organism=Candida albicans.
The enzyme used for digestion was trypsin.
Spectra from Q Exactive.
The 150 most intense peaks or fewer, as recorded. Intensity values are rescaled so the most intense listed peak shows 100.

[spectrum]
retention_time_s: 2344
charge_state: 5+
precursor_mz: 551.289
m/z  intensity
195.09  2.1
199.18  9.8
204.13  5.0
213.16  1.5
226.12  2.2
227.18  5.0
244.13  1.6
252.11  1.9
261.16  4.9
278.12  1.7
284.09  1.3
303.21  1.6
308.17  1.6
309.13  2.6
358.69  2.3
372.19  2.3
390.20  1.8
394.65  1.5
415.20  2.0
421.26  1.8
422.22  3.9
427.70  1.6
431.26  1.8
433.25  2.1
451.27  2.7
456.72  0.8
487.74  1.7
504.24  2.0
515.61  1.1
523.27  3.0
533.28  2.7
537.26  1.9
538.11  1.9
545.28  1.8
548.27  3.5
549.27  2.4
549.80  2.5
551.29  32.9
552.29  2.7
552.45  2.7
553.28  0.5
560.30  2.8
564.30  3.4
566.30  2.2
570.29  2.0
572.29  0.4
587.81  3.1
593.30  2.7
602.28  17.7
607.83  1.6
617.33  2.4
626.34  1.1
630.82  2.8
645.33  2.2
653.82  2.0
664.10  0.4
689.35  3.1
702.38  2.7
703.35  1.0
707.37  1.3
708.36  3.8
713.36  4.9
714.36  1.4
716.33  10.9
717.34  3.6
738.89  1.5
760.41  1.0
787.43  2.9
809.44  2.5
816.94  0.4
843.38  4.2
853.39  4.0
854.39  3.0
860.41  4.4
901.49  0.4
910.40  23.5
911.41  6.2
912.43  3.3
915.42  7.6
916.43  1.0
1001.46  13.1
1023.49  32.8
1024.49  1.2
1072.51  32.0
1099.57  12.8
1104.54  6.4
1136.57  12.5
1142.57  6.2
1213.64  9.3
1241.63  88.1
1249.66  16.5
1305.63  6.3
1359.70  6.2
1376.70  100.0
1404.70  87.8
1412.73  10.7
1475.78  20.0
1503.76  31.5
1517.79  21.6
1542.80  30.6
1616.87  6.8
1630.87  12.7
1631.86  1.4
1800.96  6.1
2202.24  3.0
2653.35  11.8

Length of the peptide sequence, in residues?
Residues: 26.

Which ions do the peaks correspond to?
261.16 y_2, 390.20 y_3, 602.28 y_5, 716.33 y_6, 853.39 y_7, 910.40 y_8, 1023.49 y_9, 1136.57 y_10, 1249.66 y_11, 2653.35 y_25, 564.30 b_12^2, 1241.63 b_13, 1404.70 b_14, 1503.76 b_15, 1616.87 b_16, 372.19 y_3-18, 244.13 a_3, 1213.64 a_13, 1376.70 a_14, 1475.78 a_15, 195.09 internal GH, 199.18 internal II-28, 213.16 internal VI, 227.18 internal II, 252.11 internal HN, 308.17 internal IGH, 309.13 internal GHN, 421.26 internal IIGH, 422.22 internal IGHN, 854.39 y_7 isotope, 1024.49 y_9 isotope

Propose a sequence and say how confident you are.
VGDRGALGRTSGNYVIIIGHNPDENK
Reliability: secure
Alternative assignments: none